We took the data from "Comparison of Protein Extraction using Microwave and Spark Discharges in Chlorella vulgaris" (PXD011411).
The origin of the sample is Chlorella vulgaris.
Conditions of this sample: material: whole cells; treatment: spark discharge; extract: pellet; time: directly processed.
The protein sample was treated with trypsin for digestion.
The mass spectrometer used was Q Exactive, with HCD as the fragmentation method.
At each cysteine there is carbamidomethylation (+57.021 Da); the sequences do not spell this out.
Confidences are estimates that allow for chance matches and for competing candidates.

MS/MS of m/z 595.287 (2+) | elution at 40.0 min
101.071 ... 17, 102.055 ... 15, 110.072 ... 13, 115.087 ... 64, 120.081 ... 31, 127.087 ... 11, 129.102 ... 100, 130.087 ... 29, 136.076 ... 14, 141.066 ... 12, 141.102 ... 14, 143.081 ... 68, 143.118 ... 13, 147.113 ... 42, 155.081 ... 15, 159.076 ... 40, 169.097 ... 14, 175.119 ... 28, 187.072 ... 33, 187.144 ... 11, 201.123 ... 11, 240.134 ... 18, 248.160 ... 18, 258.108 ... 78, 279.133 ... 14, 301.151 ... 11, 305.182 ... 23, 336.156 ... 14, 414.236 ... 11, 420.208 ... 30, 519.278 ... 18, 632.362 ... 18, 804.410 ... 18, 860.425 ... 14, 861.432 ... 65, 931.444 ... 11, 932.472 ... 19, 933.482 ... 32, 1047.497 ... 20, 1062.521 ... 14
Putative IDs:
#1 AADAGGN(deam)LVDSAK, confident
Mods: deamidation on N7 | Molecular formula: C48H80N14O21 | Intensity explained: 66% | Species: Chlorella vulgaris | Neutral mass: 1188.559 Da | Residues the ladder does not order: G6-N7, S11-A12
Peak identities:
101.071 ... 17 unassigned, 102.055 ... 15 unassigned, 110.072 ... 13 unassigned, 115.087 ... 64 a2, 120.081 ... 31 unassigned, 127.087 ... 11 unassigned, 129.102 ... 100 y1-H2O, 130.087 ... 29 y1-NH3, 136.076 ... 14 unassigned, 141.066 ... 12 internal SA-H2O, 141.102 ... 14 unassigned, 143.081 ... 68 b2, 143.118 ... 13 unassigned, 147.113 ... 42 y1, 155.081 ... 15 unassigned, 159.076 ... 40 internal SA, 169.097 ... 14 unassigned, 175.119 ... 28 unassigned, 187.072 ... 33 internal AD, 187.144 ... 11 unassigned, 201.123 ... 11 y2-NH3, 240.134 ... 18 unassigned, 248.160 ... 18 unassigned, 258.108 ... 78 b3, 279.133 ... 14 unassigned, 301.151 ... 11 unassigned, 305.182 ... 23 y3, 336.156 ... 14 unassigned, 414.236 ... 11 unassigned, 420.208 ... 30 y4, 519.278 ... 18 y5, 632.362 ... 18 y6, 804.410 ... 18 y8, 860.425 ... 14 unassigned, 861.432 ... 65 y9, 931.444 ... 11 unassigned, 932.472 ... 19 y10, 933.482 ... 32 unassigned, 1047.497 ... 20 y11, 1062.521 ... 14 unassigned